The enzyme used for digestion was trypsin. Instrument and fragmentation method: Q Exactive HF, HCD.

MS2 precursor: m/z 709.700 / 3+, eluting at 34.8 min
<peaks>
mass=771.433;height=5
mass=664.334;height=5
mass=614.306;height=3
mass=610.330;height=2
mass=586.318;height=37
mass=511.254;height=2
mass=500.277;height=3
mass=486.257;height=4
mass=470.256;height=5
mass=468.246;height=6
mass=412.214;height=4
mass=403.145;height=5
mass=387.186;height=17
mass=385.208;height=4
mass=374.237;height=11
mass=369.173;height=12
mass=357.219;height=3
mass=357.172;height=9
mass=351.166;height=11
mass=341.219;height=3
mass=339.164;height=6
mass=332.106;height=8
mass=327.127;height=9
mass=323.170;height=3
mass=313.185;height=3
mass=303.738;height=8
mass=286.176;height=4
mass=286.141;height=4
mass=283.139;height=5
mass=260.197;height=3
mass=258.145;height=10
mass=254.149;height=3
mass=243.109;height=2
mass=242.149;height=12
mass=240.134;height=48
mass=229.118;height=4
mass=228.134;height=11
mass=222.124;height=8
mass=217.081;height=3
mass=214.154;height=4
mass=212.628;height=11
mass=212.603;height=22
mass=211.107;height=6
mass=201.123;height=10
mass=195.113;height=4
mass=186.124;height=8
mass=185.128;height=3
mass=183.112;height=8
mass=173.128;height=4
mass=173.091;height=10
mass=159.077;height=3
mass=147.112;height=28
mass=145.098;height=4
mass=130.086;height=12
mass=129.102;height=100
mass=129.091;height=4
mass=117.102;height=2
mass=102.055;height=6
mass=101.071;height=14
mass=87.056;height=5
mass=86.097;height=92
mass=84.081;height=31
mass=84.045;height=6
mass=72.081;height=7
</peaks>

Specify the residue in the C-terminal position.
K (lysine).

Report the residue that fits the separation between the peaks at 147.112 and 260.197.
The gap is 113.085, which matches leucine or isoleucine (L/I), residue mass 113.084.

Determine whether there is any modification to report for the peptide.
No, none.

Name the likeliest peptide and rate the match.
1. EKEVQLASEDLNGKPDNIK, 99%

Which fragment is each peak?
147.112 [y1], 260.197 [y2], 374.237 [y3], 586.318 [y5], 771.433 [y7], 258.145 [b2], 387.186 [b3], 486.257 [b4], 614.306 [b5], 129.102 [y1-H2O], 130.086 [y1-NH3], 357.219 [y3-NH3], 240.134 [b2-H2O], 369.173 [b3-H2O], 468.246 [b4-H2O], 102.055 [a1], 159.077 [internal AS], 185.128 [internal LA], 186.124 [internal GK], 201.123 [internal EV-CO], 211.107 [internal EV-H2O], 214.154 [internal QL-CO], 217.081 [internal SE], 228.134 [internal VQ], 229.118 [internal EV], 242.149 [internal QL], 313.185 [internal QLA], 327.127 [internal PDN], 332.106 [internal SED], 341.219 [internal VQL], 403.145 [internal ASED], 72.081 [imm. V], 84.045 [imm. E-H2O], 84.081 [imm. K-NH3], 86.097 [imm. L/I], 87.056 [imm. N], 101.071 [imm. Q]

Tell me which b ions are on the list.
b2, b3, b4 and b5.

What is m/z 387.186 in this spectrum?
Ion: b3. m/z: 387.186. Corresponds to the first 3 residues (EKE), charge 1+.

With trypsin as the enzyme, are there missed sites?
The peptide has 1, after K2.

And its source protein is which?
Elongation factor Ts (tsf, A0A3F3GZQ5), residues 206 to 224.